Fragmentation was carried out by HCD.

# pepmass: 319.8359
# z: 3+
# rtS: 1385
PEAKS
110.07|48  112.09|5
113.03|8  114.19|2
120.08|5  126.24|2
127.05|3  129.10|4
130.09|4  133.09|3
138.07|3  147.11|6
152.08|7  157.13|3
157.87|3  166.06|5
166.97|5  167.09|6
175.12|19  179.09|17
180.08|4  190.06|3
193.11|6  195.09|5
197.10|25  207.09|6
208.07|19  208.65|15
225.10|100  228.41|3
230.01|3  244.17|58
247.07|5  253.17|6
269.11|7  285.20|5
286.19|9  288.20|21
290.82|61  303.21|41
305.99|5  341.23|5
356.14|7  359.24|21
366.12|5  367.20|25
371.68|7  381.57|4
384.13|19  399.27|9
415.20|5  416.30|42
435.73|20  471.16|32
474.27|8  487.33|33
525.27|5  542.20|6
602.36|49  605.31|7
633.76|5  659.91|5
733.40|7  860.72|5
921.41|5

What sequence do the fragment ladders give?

The precursor ion at m/z 319.8359 carries charge 3+, so its neutral mass is 956.486 Da.

In the y series, reading runs from the C-terminus and begins at water plus a proton (19.018):
y1 147.11: +128.09 = K
y2 303.21: +156.10 = R
y3 416.30: +113.09 = L/I
y4 487.33: +71.03 = A
y5 602.36: +115.03 = D
y6 733.40: +131.04 = M
Mass difference, last y ion to MH+: 224.09 = a gap consistent with H + S

The b-ion series, read from the N-terminus, with a start of 1.007 (one proton):
b2 225.10: +224.09 = a gap consistent with H + S
b3 356.14: +131.04 = M
b4 471.16: +115.02 = D
b5 542.20: +71.04 = A
Last b ion to MH+ minus water: 397.28 = residues not identified by this step

So far the sequence reads [224.09 Da]MDALRK, with masses in place of the unread parts. L = Leu or Ile.

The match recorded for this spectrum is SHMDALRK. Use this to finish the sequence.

- SH: calculated 224.091, observed 224.09
The peptide's calculated mass is 956.486 Da.

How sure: 99%
What each peak is:
b2+ 225.10
y7+++ 290.82
y4++ 244.17
y5+ 602.36
immonium H 110.07
y3+ 416.30
y2+ 303.21
y4+ 487.33
b4+ 471.16
y6++ 367.20
a2+ 197.10
y7++ 435.73
internal HMD 384.13
y3++ 208.65
y2-NH3+ 286.19
y3-NH3+ 399.27
y6+ 733.40
b3+ 356.14
internal HM 269.11
y1+ 147.11
b2-H2O+ 207.09
b5+ 542.20
immonium R-NH3 112.09
internal ALR 341.23
y2-H2O+ 285.20
internal MD 247.07
y1-NH3+ 130.09
y1-H2O+ 129.10